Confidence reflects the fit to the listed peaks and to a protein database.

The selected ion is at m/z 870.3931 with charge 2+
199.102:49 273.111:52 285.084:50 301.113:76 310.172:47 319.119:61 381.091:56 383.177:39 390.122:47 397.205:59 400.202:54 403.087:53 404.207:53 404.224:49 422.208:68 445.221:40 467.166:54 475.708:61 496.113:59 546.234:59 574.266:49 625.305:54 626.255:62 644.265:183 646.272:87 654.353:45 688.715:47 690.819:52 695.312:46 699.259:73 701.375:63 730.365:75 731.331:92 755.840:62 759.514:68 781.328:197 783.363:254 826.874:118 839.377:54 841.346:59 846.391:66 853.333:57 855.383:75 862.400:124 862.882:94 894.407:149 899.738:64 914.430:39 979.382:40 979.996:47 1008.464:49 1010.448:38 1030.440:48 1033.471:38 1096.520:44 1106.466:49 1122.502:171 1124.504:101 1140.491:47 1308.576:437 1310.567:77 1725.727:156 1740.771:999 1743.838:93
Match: SSSGLWNNIHC[Carbamidomethyl]SSYK
Reliability: near certain
Modifications: carbamidomethylation on C11 | Chemical formula: C74H110N22O25S | Matched intensity: 36% | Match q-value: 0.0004 | From protein: Macrophage mannose receptor 1 (Mrc1, Q61830) | Precursor neutral mass: 1738.772 Da
What each peak is: {"301.113": "b4-18", "310.172": "y2", "319.119": "b4", "397.205": "y3", "626.255": "y5-18", "644.265": "y5", "646.272": "y10-17^2", "731.331": "y12-17^2", "781.328": "y6", "783.363": "y13^2", "826.874": "y14^2", "846.391": "b8", "894.407": "y7", "1008.464": "y8", "1096.520": "b10", "1122.502": "y9", "1308.576": "y10"}

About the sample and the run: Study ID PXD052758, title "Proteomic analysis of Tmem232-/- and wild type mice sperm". Sample species: Mus musculus. Conditions of this sample: material: sperm from caudal epididymis; time: 8 weeks old; multiplexed genotypes: Tmem232 knockout and wild type. Protease for the digest: trypsin. Measurements were performed with timsTOF Pro as the instrument. Charge deconvolution was applied to those fragments whose charge was readable.